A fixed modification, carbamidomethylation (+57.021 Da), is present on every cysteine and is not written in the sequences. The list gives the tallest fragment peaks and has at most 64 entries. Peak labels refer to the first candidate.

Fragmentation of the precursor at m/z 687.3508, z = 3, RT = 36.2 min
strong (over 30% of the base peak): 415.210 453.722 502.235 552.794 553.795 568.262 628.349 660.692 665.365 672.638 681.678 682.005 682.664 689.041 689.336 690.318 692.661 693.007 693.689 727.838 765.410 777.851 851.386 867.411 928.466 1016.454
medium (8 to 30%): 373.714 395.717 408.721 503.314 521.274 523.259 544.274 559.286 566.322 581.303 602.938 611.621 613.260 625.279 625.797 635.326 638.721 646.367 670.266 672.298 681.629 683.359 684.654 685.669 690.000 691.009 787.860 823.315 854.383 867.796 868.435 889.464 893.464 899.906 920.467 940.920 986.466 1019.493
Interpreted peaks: 765.410 is y6, 928.466 is y7 +Y, 521.274 is y8²⁺ +I, 395.717 is b6²⁺, 1019.493 is b8 +DN, 646.367 is y5-H2O, 690.318 is b11-NH3²⁺, 681.678 is precursor-NH3³⁺
ID: RKYDLNDNIYTEFLQK 0.90
Modifications: none
Error: -3.3 ppm
Cleavages seen: 4 of 15
Precursor neutral mass: 2059.031 Da

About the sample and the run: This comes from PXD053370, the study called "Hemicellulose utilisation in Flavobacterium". Sample source (organism): Flavobacterium sp. F52. Conditions of this sample: strain: DSM2064 (UW101); material: whole cells; medium: minimal A medium with xyloglucan. Enzyme: trypsin. MS instrument: Orbitrap Fusion.